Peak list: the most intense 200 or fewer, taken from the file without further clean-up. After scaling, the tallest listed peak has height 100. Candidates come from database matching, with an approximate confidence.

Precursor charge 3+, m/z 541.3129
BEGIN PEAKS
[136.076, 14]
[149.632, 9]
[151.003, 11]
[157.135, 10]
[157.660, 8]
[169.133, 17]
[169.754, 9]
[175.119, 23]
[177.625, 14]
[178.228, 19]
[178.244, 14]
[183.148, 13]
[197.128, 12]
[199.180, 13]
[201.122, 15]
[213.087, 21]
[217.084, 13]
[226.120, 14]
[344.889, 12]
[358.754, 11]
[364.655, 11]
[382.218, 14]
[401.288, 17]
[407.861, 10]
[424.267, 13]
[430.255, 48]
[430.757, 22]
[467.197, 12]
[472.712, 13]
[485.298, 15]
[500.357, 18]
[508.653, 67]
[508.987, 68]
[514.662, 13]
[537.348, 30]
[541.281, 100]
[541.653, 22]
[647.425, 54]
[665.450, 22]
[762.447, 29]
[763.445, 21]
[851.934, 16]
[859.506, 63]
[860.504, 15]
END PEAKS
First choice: VVRS(ph)LKPDFVLIR, 99%
Modified residues: phosphorylation on S4
Chemical formula: C72H125N20O20P
Intensity explained: 57%
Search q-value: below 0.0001
Protein: Synapsin-1 (Syn1, O88935)
Taxon: Mus musculus
Marked peaks: 175.119 -> y1+, 401.288 -> y3+, 500.357 -> y4+, 647.425 -> y5+, 762.447 -> y6+, 859.506 -> y7+, 430.255 -> y7++, 382.218 -> b6++, 485.298 -> y8-H2O++, 424.267 -> b4-H3PO4+, 537.348 -> b5-H3PO4+, 665.450 -> b6-H3PO4+, 508.653 -> precursor-H3PO4+++, 213.087 -> int PD, 430.757 -> y7++ 13C, 508.987 -> precursor-H3PO4+++ 13C, 763.445 -> y6+ 13C, 860.504 -> y7+ 13C

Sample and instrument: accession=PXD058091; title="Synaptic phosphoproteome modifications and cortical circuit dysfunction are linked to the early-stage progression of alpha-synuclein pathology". The biological material was derived from Mus musculus. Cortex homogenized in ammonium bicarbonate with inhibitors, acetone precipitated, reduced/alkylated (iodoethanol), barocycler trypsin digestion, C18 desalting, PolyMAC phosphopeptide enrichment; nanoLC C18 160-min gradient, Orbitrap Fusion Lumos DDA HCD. Conditions of this sample: strain: C57; material: sensorimotor cortex homogenate; treatment: alpha-synuclein preformed fibrils; time: 3 months post-injection; extract: phosphopeptide enrichment (PolyMAC). Peptides were generated by digestion with trypsin. Fragmentation was carried out by HCD, with Orbitrap Fusion Lumos as the instrument.